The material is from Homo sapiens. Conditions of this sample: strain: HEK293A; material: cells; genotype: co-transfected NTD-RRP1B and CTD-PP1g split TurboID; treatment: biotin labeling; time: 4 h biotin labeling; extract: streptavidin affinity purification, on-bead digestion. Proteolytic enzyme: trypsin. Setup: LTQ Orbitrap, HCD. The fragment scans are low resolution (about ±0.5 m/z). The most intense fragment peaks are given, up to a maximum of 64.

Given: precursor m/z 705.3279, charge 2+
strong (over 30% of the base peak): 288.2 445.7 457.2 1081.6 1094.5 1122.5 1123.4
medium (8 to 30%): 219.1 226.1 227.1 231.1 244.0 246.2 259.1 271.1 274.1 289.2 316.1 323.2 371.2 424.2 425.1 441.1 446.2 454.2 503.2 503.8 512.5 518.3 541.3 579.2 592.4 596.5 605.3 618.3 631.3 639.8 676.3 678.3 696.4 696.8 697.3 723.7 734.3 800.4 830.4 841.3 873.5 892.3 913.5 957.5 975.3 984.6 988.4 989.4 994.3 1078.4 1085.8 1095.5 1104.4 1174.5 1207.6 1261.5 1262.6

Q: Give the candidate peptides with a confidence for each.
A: {"MSWDRESTEIR": "almost certain, 99%"}

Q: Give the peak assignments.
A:
y2	288.2
y4	518.3
y5	605.3
y6	734.3
y7 2+	445.7
y9 2+	596.5
y10 2+	639.8
b2	219.1
b5	676.3
b7	892.3
b9	1122.5
y2-NH3	271.1
y8-NH3	988.4
y9-NH3	1174.5
b9-H2O	1104.4
y8 2+ or b4-NH3	503.2
parent-H2O 2+	696.4
y8-NH3 iso1	989.4
b9 iso1	1123.4